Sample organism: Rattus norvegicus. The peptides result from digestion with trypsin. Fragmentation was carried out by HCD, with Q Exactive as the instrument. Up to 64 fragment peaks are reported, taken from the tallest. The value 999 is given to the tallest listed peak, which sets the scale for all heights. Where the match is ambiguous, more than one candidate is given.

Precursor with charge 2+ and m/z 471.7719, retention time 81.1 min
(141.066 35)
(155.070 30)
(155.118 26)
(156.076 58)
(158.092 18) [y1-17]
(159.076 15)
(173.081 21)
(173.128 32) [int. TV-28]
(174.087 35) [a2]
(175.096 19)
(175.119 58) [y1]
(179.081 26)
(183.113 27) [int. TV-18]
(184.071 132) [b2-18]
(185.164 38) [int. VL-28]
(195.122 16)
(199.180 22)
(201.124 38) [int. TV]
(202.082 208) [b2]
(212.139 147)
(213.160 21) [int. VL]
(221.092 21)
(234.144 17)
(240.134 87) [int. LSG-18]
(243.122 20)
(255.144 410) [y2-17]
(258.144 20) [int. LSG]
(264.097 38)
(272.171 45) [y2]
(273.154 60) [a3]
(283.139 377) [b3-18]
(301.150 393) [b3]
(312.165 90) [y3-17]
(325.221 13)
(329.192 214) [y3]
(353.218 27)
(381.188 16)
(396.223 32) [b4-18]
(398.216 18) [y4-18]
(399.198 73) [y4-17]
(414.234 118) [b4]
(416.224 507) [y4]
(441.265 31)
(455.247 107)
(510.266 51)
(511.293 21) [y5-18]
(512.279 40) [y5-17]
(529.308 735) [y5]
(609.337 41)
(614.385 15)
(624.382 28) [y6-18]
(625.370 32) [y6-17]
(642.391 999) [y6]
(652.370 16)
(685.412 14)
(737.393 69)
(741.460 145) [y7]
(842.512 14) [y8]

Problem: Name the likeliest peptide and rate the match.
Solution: (+43.01)-GTVLLSGPR
Confidence: good, 90%
Also possible: n/a

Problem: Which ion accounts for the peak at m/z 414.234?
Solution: m/z 414.234 = b4; the first 4 residues (GTVL), charge 1+.